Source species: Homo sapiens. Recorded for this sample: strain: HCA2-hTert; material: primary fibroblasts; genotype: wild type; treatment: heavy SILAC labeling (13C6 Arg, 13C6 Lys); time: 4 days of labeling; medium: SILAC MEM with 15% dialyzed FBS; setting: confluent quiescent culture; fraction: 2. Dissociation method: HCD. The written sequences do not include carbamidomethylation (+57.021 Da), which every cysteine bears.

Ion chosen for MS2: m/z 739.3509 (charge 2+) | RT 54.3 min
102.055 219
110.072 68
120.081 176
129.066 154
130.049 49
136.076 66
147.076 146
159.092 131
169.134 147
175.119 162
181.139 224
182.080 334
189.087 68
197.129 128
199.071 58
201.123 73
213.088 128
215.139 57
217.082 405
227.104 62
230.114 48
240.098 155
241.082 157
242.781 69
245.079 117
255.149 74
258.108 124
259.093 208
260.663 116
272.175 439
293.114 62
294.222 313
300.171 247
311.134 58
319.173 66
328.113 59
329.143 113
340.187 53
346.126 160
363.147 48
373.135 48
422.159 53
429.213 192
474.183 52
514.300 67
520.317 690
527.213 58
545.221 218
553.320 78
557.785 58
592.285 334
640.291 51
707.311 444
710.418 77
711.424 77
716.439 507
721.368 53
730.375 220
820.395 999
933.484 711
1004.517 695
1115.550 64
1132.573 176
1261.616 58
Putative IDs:
- TDEQAIIDCLGSR	99%
Chemical formula: C59H100N18O24S
From protein: Annexin A11 (ANXA11, P50995)
Protein positions: 218-230
Order taken from the database: T1-D2, C9-L10, G11-S12
Explained peaks:
102.055,imm(E)
175.119,y1
189.087,a2
199.071,b2-H2O
217.082,b2
230.114,internal EQ-CO
240.098,internal EQ-H2O
245.079,internal DE
258.108,internal EQ
311.134,internal EQA-H2O
319.173,y3
328.113,b3-H2O
329.143,internal EQA
346.126,b3
373.135,internal DEQ
474.183,b4
527.213,b5-H2O
545.221,b5
557.785,y10-H2O^2+
592.285,y5
640.291,b6-H2O
707.311,y6
820.395,y7
933.484,y8
1004.517,y9
1115.550,y10-NH3
1132.573,y10
1261.616,y11